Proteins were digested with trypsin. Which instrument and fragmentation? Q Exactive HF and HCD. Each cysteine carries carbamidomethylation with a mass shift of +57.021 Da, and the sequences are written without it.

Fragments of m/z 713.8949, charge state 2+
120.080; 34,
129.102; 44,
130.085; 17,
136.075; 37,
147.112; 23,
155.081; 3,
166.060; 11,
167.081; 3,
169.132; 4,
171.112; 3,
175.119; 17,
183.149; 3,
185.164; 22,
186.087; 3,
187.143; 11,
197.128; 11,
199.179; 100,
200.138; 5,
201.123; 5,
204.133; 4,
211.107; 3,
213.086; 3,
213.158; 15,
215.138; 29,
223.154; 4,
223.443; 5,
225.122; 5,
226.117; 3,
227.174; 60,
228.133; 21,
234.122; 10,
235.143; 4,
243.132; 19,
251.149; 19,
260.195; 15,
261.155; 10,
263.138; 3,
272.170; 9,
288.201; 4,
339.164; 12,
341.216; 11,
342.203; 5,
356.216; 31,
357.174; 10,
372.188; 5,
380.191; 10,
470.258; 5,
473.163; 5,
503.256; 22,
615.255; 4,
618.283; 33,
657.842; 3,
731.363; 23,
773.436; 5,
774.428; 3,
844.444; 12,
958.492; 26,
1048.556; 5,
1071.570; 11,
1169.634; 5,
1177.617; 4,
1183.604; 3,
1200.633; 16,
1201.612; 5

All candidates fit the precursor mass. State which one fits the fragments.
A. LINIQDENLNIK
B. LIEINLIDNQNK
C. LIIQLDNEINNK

Option: B; peptide: LIEINLIDNQNK. b and y ions matched in the spectrum: 5 for A, 11 for B and 5 for C.

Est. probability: 99%
Fragment ions: 129.102: y1-H2O, 130.085: y1-NH3, 147.112: y1, 199.179: a2, 200.138: int. IN-CO, 215.138: int. IE-CO, 225.122: int. IE-H2O, 227.174: b2, 228.133: int. IN, 243.132: int. IE, 261.155: y2, 341.216: int. INL, 342.203: int. LID, 356.216: b3, 357.174: y6-H2O++, 372.188: y3-NH3, 470.258: int. IEIN, 503.256: y4, 618.283: y5, 731.363: y6, 844.444: y7, 958.492: y8, 1071.570: y9, 1183.604: y10-NH3, 1200.633: y10